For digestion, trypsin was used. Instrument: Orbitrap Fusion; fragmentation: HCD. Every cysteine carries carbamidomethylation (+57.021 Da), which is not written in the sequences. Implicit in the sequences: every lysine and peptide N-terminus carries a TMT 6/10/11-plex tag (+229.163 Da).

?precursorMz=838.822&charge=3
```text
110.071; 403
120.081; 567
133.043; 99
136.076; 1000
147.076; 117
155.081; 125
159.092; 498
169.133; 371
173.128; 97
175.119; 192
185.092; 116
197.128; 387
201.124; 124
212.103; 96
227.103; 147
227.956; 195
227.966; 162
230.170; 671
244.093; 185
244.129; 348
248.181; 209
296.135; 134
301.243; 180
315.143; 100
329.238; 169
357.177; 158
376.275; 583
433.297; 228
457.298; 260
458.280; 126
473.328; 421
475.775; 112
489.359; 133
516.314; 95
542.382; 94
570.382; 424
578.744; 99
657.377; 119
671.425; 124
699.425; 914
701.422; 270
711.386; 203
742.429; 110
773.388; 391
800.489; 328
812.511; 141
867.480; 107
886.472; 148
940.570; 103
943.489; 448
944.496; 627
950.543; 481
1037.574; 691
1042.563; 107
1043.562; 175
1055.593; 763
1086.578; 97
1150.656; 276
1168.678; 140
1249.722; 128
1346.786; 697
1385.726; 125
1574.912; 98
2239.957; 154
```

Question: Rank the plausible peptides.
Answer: VAGIELQDLPVISPLSHEVLR (0.99)

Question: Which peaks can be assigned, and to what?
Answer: 110.071 (imm(H)) | 175.119 (y1) | 230.170 (tag ion) | 301.243 (a1) | 329.238 (b1) | 357.177 (int. LQD) | 457.298 (b3) | 475.775 (y8^2+) | 516.314 (y4) | 570.382 (b4) | 671.425 (a5) | 699.425 (b5) | 812.511 (b6) | 940.570 (b7) | 950.543 (y8) | 1037.574 (y9) | 1055.593 (b8) | 1150.656 (y10) | 1168.678 (b9) | 1249.722 (y11) | 1346.786 (y12)

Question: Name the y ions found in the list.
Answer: y1, y4, y8, y9, y10, y11 and y12.

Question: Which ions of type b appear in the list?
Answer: b1, b3, b4, b5, b6, b7, b8 and b9.

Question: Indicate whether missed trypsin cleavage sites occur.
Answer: Missed sites: 0.

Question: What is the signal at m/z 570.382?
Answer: The ion at m/z 570.382 is b4, corresponding to the first 4 residues (VAGI), charge 1+.